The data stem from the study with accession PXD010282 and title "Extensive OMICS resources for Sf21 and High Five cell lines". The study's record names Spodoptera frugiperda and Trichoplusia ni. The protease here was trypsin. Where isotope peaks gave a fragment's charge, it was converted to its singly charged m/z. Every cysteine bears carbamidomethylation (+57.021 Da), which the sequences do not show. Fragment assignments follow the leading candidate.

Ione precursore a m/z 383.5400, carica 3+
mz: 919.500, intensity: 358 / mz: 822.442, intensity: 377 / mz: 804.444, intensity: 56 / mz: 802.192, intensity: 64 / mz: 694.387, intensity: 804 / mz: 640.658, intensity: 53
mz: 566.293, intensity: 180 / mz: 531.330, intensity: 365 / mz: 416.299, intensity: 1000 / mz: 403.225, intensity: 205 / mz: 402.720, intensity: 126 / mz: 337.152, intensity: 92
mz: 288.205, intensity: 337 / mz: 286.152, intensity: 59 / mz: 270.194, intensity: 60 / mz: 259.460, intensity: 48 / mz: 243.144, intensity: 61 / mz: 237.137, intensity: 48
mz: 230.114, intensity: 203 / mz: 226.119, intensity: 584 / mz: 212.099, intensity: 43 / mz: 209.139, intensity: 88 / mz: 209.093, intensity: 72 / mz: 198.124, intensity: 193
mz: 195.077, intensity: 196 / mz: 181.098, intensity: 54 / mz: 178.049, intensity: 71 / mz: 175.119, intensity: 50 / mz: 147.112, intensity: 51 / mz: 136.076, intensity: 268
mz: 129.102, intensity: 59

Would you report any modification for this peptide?
Affirmative: deamidation on N6.

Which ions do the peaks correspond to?
129.102: y1-H2O, 136.076: imm(Y), 147.112: y1, 198.124: int. QP-CO, 212.099: b2-H2O, 226.119: int. QP, 230.114: b2, 270.194: int. LR, 416.299: y3, 531.330: y4, 694.387: y5, 822.442: y6, 919.500: y7

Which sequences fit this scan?
TQPQYN[+0.9840]LRK, 99%

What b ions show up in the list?
b2.

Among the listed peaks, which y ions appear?
y1, y3, y4, y5, y6 and y7.